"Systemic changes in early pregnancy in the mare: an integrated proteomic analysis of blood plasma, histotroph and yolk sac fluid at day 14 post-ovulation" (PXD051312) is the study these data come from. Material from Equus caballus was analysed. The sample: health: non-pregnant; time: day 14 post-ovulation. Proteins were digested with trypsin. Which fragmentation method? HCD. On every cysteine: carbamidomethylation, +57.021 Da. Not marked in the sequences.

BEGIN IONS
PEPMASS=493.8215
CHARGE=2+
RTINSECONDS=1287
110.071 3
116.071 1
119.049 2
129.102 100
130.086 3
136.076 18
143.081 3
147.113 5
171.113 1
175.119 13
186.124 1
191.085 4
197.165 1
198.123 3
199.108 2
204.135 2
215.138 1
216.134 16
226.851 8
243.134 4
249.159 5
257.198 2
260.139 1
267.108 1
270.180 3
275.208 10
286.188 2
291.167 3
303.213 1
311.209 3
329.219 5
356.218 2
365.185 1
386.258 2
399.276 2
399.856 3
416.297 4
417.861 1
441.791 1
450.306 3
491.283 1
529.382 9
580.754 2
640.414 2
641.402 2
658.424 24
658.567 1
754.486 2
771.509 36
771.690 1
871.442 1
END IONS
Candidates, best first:
1. SKIEILKR | very strong, 99%
Mods: none
Monoisotopic mass: 985.6284 Da
Error: +0.0 ppm
Intensity explained: 41%
Backbone bonds with an ion: 7 of 7
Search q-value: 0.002
Protein match: Fibrinogen alpha chain (FGA, A0A3Q2HTG2)
Protein's organism: Equus caballus
Measured neutral mass: 985.628 Da
Annotated peaks: y1 +R at 175.119, y2 +K at 303.213, y3 +L at 416.297, y4 +I at 529.382, y5 +E at 658.424, y6 +I at 771.509, y6^2 at 386.258, y7^2 +K at 450.306, b2 +SK at 216.134, b3 +I at 329.219, y2-NH3 at 286.188, y3-NH3 at 399.276, y5-H2O at 640.414, y5-NH3 at 641.402, y6-NH3 at 754.486, y7-NH3^2 at 441.791, b2-H2O at 198.123, b2-NH3 at 199.108, b3-H2O at 311.209, int(IEI) at 356.218